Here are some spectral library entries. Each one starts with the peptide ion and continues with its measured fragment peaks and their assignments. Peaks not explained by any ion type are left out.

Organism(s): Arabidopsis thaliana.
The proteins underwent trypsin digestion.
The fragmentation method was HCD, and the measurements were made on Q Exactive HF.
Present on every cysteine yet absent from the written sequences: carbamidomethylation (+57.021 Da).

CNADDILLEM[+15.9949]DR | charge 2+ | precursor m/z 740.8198
* 102.055	4 = imm. E
* 133.043	41 = a1
* 175.119	33 = y1
* 201.123	6 = int DI-CO
* 229.118	8 = int DI
* 257.070	5 = b2-H2O
* 258.054	32 = b2-NH3
* 275.081	97 = b2
* 290.146	14 = y2
* 302.098	7 = int ADD
* 318.122	5 = a3
* 328.107	5 = b3-H2O
* 329.090	19 = b3-NH3
* 346.118	53 = b3
* 373.182	6 = y3-CH4SO
* 416.139	7 = int NADD
* 437.181	25 = y3
* 444.119	20 = b4-NH3
* 461.141	20 = b4
* 502.226	18 = y4-CH4SO
* 558.162	12 = b5-H2O
* 559.146	38 = b5-NH3
* 566.224	61 = y4
* 576.172	29 = b5
* 615.310	26 = y5-CH4SO
* 661.263	10 = a6
* 671.245	6 = b6-H2O
* 672.228	14 = b6-NH3
* 679.308	79 = y5
* 689.258	11 = b6
* 728.395	35 = y6-CH4SO
* 731.821	6 = prec-H2O^2+
* 732.316	10 = prec-NH3^2+
* 785.311	7 = b7-NH3
* 792.392	100 = y6
* 802.346	8 = b7
* 841.478	14 = y7-CH4SO
* 905.472	26 = y7
* 956.503	16 = y8-CH4SO
* 1020.504	27 = y8
* 1071.534	23 = y9-CH4SO
* 1135.529	46 = y9
* 1142.568	23 = y10-CH4SO
* 1206.565	36 = y10
Match confidence: strong

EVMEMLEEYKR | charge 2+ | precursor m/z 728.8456
* 102.055	14 = a1
* 104.053	33 = imm. M
* 136.076	100 = imm. Y
* 175.119	42 = y1
* 201.123	91 = a2
* 211.107	13 = b2-H2O
* 229.118	63 = b2
* 261.090	45 = int ME
* 303.212	10 = y2
* 342.146	14 = b3-H2O
* 360.160	12 = b3
* 392.129	8 = int MEM
* 471.188	15 = b4-H2O
* 489.198	13 = b4
* 549.267	11 = y8^2+
* 595.324	17 = y4
* 614.789	53 = y9^2+
* 719.844	18 = prec-H2O^2+
* 720.344	31 = prec-NH3^2+
* 724.363	54 = y5
* 837.452	59 = y6
* 968.492	58 = y7
* 1097.532	65 = y8
* 1228.565	48 = y9
Match confidence: very strong

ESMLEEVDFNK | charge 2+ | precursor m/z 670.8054
* 102.055	15 = a1
* 104.053	41 = imm. M
* 120.081	9 = imm. F
* 129.102	26 = y1-H2O
* 130.086	4 = y1-NH3
* 147.112	10 = y1
* 189.088	14 = a2
* 191.085	3 = int SM-CO
* 199.071	31 = b2-H2O
* 215.139	6 = int LE-CO
* 217.082	28 = b2
* 217.137	23 = int ML-CO
* 219.080	2 = int SM
* 235.108	2 = int DF-CO
* 243.133	22 = int LE
* 244.132	6 = y2-NH3
* 245.132	10 = int ML
* 259.094	12 = int EE
* 261.156	26 = y2
* 263.101	2 = int DF
* 330.112	69 = b3-H2O
* 348.123	26 = b3
* 372.176	9 = int LEE
* 374.173	4 = int MLE
* 408.224	27 = y3
* 433.212	2 = a4
* 443.197	22 = b4-H2O
* 461.206	3 = b4
* 497.244	3 = y8^2+
* 503.217	3 = int MLEE
* 523.252	40 = y4
* 572.238	9 = b5-H2O
* 622.320	34 = y5
* 701.276	3 = b6-H2O
* 733.354	11 = y6-H2O
* 751.362	68 = y6
* 862.395	18 = y7-H2O
* 863.383	9 = y7-NH3
* 880.405	100 = y7
* 993.488	45 = y8
* 1124.521	13 = y9
* 1211.550	4 = y10
Match confidence: very strong

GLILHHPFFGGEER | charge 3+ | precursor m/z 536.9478
* 110.071	94 = imm. H
* 120.081	100 = imm. F
* 143.118	90 = a2
* 171.112	16 = b2
* 175.119	68 = y1
* 304.161	15 = y2
* 364.233	19 = int ILH
* 388.209	14 = int LHH
* 547.246	31 = y5
* 694.312	22 = y6
* 938.440	80 = y8
* 1075.493	21 = y9
Match confidence: very strong

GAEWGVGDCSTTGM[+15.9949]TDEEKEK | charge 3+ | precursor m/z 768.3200
* 101.071	42 = a2
* 102.055	44 = imm. E
* 129.066	78 = b2
* 129.102	31 = y1-H2O
* 147.113	18 = y1
* 157.097	4 = int GV
* 159.091	100 = imm. W
* 244.108	6 = int WG
* 258.109	65 = b3
* 258.141	8 = y2-H2O
* 276.155	16 = y2
* 288.134	8 = int EW-CO
* 298.118	16 = int EW-H2O
* 316.129	21 = int EW
* 404.250	19 = y3
* 416.192	25 = a4
* 444.187	17 = b4
* 473.212	6 = a5
* 501.206	9 = b5
* 533.291	7 = y4
* 572.278	7 = a6
* 600.276	11 = b6
* 662.331	7 = y5
* 766.316	7 = y13^2+
* 823.831	9 = y14^2+
* 843.342	6 = y15-H2O^2+
* 852.340	67 = y15^2+
* 878.401	24 = y7
* 898.379	24 = y17-CH4SO^2+
* 901.873	9 = y16^2+
* 902.381	11 = y16^2+ isotope
* 921.377	6 = y17-H2O^2+
* 930.384	82 = y17^2+
* 991.429	7 = y18-CH4SO^2+
* 1018.460	5 = y9-CH4SO
* 1023.416	31 = y18^2+
* 1082.469	21 = y9
Match confidence: very strong